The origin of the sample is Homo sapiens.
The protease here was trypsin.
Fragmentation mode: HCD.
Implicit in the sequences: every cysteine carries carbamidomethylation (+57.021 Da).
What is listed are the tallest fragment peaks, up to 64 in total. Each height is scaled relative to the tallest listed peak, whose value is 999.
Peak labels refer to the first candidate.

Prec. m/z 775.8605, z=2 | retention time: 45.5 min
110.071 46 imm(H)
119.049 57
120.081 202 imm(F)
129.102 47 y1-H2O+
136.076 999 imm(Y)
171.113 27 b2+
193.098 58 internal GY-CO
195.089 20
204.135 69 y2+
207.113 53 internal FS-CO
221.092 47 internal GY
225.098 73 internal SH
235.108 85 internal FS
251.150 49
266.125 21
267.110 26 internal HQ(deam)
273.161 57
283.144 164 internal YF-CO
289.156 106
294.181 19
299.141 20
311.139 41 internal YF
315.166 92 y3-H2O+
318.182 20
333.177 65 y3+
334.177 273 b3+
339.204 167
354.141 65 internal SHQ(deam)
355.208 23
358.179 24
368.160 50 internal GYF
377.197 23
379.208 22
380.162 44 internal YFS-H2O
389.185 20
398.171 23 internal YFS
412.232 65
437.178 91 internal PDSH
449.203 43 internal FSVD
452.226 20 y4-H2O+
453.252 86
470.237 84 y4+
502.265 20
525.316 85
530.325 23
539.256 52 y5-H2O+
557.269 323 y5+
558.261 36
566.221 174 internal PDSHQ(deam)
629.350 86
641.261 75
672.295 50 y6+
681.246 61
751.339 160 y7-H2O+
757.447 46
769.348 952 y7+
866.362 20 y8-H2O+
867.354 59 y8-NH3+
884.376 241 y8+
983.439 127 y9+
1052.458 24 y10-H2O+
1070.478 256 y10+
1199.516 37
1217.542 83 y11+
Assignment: LGYFSVDPDSHQ(deam)GK - confident, 99%
Modifications: deamidation on Q12 | Chemical formula: C69H99N17O24 | Calculated monoisotopic mass: 1549.7049 Da | Matched intensity: 81% | Bond coverage: 11 of 13 | Neutral mass: 1549.706 Da | Residues the ladder does not order: L1-G2, G13-K14